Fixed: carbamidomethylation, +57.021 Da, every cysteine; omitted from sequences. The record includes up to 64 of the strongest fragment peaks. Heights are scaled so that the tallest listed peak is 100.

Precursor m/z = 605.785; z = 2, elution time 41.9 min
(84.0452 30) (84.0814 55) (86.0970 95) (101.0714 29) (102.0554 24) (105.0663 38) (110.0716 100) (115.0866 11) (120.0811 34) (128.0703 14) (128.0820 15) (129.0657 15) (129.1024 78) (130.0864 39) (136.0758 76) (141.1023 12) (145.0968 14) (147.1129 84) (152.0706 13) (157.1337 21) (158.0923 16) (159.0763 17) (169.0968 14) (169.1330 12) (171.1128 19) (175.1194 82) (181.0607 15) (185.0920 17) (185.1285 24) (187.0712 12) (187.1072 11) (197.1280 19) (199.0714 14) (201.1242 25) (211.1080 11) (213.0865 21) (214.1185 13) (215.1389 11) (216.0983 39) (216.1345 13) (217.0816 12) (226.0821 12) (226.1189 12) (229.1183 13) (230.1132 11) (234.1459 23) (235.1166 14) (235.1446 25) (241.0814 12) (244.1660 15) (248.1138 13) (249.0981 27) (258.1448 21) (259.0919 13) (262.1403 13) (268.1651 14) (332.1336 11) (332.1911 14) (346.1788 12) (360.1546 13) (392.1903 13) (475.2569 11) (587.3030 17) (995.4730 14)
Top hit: SQEEYVNVDK [fairly high]
Intensity explained: 33% | Bonds covered: 4 of 9 | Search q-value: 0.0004 | Protein match: Uncharacterized protein F10E9.5 (F10E9.5, P34399) | Position in protein: 123-132 | Order not shown by the fragments: S1-Q2, E3-V6, N7-V8
Matched peaks: y(1) 147.1129, y(1)-H2O 129.1024, imm. Y 136.0758, imm. K-NH3 84.0814, y(1)-NH3 130.0864, b(2) 216.0983, imm. E-H2O 84.0452, imm. Q 101.0714, imm. E 102.0554, b(2)-NH3 199.0714, y(8) 995.4730, y(2) 262.1403, y(4) 475.2569

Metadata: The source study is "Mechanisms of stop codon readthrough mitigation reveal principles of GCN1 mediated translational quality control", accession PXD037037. The study covers Caenorhabditis elegans and Homo sapiens. Proteins were digested with trypsin. The instrument was Q Exactive HF, and the fragmentation method was HCD.